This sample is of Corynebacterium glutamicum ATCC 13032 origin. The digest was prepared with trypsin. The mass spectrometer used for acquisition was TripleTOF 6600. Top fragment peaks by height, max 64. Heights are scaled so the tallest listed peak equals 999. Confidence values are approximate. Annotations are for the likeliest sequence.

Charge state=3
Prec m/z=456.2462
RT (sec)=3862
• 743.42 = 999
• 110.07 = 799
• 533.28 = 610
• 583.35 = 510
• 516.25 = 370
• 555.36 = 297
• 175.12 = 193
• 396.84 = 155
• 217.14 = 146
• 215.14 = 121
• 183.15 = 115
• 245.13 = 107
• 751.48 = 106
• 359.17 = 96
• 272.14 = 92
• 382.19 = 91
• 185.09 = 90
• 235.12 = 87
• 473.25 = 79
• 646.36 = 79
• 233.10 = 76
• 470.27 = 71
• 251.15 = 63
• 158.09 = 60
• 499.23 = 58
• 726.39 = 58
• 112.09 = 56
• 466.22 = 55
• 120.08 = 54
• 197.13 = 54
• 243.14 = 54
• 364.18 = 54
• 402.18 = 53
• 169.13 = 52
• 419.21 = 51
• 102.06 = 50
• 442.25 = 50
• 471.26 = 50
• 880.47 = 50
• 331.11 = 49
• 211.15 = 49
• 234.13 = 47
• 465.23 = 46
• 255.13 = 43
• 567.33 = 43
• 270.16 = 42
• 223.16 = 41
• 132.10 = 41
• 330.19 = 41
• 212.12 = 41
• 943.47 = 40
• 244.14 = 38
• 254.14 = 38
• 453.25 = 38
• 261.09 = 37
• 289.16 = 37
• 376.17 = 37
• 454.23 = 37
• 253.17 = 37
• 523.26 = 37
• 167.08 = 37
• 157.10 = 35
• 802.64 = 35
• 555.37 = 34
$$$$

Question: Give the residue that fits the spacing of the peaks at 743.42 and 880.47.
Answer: Gap 137.05: histidine (H), residue mass 137.06.

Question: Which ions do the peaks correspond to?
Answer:
  743.42 y(6)
  110.07 immonium H
  533.28 y(4)
  516.25 y(4)-17
  175.12 y(1)
  215.14 a(2)
  245.13 internal-PF
  359.17 internal-PFN
  272.14 y(2)-17
  235.12 internal-HP
  646.36 y(5)
  251.15 internal-LH
  158.09 y(1)-17
  726.39 y(6)-17
  112.09 immonium R-17
  243.14 b(2)
  419.21 y(3)-17
  880.47 y(7)
  223.16 internal-LH-28
  289.16 y(2)

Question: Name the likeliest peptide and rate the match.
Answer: IEMLHPIPFNR, 0.99

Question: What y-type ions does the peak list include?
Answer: y1, y2, y4, y5, y6 and y7.

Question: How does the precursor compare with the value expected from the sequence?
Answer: Using the theoretical m/z of 456.2482, one obtains an error of -4.4 ppm.

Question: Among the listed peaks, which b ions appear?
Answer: b2.

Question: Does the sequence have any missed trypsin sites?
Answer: None present.